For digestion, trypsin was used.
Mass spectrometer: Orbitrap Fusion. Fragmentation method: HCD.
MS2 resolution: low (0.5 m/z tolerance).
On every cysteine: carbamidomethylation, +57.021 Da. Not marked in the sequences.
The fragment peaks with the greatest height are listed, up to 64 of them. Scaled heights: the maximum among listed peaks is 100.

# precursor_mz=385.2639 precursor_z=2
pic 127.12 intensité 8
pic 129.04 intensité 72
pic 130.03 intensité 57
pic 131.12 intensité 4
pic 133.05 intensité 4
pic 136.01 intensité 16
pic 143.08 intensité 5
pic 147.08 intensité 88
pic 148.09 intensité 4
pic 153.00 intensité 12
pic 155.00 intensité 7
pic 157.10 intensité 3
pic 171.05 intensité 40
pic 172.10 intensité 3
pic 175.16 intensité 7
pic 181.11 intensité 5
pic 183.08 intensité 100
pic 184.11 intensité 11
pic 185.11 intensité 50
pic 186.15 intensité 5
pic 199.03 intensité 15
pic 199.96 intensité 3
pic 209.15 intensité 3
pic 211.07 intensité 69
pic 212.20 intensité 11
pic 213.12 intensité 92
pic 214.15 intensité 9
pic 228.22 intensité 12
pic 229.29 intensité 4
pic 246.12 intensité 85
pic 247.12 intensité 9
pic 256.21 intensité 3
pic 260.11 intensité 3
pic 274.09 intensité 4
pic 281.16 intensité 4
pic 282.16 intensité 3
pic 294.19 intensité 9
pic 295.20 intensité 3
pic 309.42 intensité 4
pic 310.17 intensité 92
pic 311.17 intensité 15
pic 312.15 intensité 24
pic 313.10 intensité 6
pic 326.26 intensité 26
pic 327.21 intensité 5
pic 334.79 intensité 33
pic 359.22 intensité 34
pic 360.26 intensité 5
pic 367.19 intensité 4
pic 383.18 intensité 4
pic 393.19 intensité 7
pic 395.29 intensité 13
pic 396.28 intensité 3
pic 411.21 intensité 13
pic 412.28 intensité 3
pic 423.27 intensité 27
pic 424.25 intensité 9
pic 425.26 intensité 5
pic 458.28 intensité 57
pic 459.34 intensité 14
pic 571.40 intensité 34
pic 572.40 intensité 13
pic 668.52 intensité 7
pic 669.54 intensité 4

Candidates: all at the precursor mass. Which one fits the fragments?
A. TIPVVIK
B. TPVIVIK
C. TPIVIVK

Option: C; peptide: TPIVIVK. b and y ions matched: 9 for A, 8 for B and 11 for C.

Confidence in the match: 99%
Ion assignments:
147.08  y1
246.12  y2
359.22  y3
458.28  y4
571.40  y5
668.52  y6
334.79  y6²⁺
199.03  b2
312.15  b3
411.21  b4
129.04  y1-H2O
228.22  y2-H2O
181.11  b2-H2O
294.19  b3-H2O
393.19  b4-H2O
171.05  a2
383.18  a4
360.26  y3 M+1
412.28  b4 M+1
459.34  y4 M+1
572.40  y5 M+1
669.54  y6 M+1